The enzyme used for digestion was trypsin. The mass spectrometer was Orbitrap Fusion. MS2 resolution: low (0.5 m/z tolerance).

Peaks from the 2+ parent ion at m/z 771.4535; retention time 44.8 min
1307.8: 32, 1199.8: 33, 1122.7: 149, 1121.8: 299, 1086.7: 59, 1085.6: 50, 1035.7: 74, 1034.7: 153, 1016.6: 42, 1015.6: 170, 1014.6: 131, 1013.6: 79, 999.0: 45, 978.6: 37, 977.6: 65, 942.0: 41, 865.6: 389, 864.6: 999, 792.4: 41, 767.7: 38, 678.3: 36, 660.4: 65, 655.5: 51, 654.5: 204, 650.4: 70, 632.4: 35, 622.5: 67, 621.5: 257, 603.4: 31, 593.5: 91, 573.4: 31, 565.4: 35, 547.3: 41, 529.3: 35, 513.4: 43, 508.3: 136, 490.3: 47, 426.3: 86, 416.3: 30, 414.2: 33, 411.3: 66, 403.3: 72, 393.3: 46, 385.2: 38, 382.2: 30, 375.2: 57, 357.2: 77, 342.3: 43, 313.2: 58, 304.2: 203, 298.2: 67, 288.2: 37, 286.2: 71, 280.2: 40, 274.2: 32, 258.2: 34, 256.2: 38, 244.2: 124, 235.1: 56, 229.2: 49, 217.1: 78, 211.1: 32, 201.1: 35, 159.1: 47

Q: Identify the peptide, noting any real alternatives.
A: FSSVSGIPLPSLLPK (0.99)

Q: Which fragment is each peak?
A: 864.6 y_8; 865.6 y_8 M+1; 1121.8 y_11; 654.5 y_6; 304.2 b_3-H2O; 1034.7 y_10; 1122.7 y_11 M+1; 508.3 b_5; 244.2 y_2; 217.1 b_2-H2O; 357.2 y_3; 1035.7 y_10 M+1; 403.3 b_4-H2O; 650.4 a_7; 660.4 b_7-H2O; 977.6 y_9; 235.1 b_2; 655.5 y_6 M+1; 490.3 b_5-H2O; 393.3 a_4; 547.3 b_6-H2O; 767.7 y_7; 978.6 y_9 M+1; 678.3 b_7; 565.4 b_6; 1307.8 y_13